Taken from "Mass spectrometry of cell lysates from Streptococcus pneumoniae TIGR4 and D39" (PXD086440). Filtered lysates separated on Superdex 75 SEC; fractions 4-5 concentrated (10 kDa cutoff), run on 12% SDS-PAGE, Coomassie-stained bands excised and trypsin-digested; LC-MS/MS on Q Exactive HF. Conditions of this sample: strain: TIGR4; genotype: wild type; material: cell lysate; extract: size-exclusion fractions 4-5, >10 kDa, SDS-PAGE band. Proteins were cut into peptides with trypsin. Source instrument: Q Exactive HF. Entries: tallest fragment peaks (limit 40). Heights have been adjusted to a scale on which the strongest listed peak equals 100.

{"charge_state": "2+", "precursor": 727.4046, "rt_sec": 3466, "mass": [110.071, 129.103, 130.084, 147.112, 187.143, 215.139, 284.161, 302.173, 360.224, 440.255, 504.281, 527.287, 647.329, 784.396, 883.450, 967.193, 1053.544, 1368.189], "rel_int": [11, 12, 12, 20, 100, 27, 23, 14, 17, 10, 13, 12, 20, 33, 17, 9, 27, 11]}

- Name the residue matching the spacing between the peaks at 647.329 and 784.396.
  The peaks are 137.067 apart, matching histidine (H) with residue mass 137.059.

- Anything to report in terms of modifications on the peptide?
  No.

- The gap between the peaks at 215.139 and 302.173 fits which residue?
  The match is serine (S): gap 87.034, residue mass 87.032.

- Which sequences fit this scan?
  1. TISVGLVHTADAAAK (0.99)

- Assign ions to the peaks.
  imm(H) = 110.071, y1-H2O = 129.103, y1-NH3 = 130.084, y1 = 147.112, a2 = 187.143, b2 = 215.139, b3-H2O = 284.161, b3 = 302.173, y4 = 360.224, b5-H2O = 440.255, y11^2 = 527.287, y7 = 647.329, y8 = 784.396

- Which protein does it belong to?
  PTS system, mannose-specific IIC component (manM, A0A0H2ZNJ8, Streptococcus pneumoniae), residues 117 to 131.

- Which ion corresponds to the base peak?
  At m/z 187.143 the ion is a2, which denotes the first 2 residues (TI), charge 1+, minus CO.